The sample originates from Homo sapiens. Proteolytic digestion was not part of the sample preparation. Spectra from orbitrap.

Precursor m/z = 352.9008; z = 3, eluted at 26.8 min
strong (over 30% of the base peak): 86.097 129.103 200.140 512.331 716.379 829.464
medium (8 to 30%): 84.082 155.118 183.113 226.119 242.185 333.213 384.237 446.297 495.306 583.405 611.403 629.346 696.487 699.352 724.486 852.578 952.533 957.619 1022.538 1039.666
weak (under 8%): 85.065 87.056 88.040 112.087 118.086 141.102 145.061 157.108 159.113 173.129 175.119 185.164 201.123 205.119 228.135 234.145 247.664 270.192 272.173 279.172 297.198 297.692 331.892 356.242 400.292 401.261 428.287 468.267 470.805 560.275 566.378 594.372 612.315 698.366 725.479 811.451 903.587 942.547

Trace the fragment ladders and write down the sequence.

The precursor at m/z 352.9008 with charge 3+ has a neutral mass of 1055.681 Da.

Take water plus a proton (19.018) as the start and read the y series from the C-terminus:
y1 118.086: +99.068 = V
y2 205.119: +87.033 = S
y3 333.213: +128.094 = K
y4 446.297: +113.084 = L/I
How far from the last y ion to MH+? 610.39 = an unassigned stretch

Stepping through the b ions from the N-terminus, beginning from a proton (1.007):
b2 270.192: +269.185 = a gap, perhaps L/I + R
b3 384.237: +114.045 = N
b4 512.331: +128.094 = K
b5 611.403: +99.072 = V
b6 724.486: +113.083 = L/I
b7 852.578: +128.092 = K
Last b -> MH+ - H2O (whole peptide): 186.10 = a gap, perhaps W, or S + V

Reading, N- to C-terminus: [269.185 Da]NKVLKSV (unresolved stretches are given as masses). Each L may be isoleucine.

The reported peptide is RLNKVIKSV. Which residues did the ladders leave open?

Gap 269.185 -> RL (269.185)
The peptide's calculated mass is 1055.682 Da.

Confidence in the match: very high, 99%
Annotation:
- K-NH3 immonium, 84.082
- L/I immonium, 86.097
- N immonium, 87.056
- R-NH3 immonium, 112.087
- y1, 118.086
- y2, 205.119
- b4-H2O++, 247.664
- b2, 270.192
- b5-H2O++, 297.198
- b5-NH3++, 297.692
- y3, 333.213
- a3, 356.242
- b3, 384.237
- y4-H2O, 428.287
- y4, 446.297
- b4-NH3, 495.306
- b4, 512.331
- a5, 583.405
- b5-NH3, 594.372
- b5, 611.403
- a6, 696.487
- b6, 724.486
- b7, 852.578